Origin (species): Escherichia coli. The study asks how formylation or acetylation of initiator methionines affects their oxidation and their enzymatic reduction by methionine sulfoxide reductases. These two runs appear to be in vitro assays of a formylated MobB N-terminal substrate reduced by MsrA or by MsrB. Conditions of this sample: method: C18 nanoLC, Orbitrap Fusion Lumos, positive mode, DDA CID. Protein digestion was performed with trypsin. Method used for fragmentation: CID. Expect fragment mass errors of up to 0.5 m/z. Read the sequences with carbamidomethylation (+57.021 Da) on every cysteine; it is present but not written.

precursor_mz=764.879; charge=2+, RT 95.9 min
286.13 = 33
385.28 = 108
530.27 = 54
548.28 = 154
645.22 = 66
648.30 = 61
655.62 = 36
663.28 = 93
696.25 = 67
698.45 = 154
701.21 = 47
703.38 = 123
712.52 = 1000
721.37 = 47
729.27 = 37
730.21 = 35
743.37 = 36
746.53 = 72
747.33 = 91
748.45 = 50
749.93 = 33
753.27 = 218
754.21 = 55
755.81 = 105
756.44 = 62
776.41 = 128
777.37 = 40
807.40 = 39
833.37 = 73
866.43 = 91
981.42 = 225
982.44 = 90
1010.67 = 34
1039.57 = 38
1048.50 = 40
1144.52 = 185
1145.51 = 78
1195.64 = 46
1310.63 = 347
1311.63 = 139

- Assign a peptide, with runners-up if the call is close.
  TIAVYDLGGGTFDIS [confident]

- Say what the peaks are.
  696.25 y7; 753.27 y8; 866.43 y9; 981.42 y10; 1144.52 y11; 286.13 b3; 385.28 b4; 548.28 b5; 663.28 b6; 776.41 b7; 833.37 b8; 1048.50 b11; 1195.64 b12; 1310.63 b13; 530.27 b5-H2O; 645.22 b6-H2O; 755.81 precursor-H2O²⁺; 754.21 y8 M+1; 777.37 b7 M+1; 982.44 y10 M+1; 1145.51 y11 M+1; 1311.63 b13 M+1

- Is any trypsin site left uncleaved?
  No site was missed.

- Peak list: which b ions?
  b3, b4, b5, b6, b7, b8, b11, b12 and b13.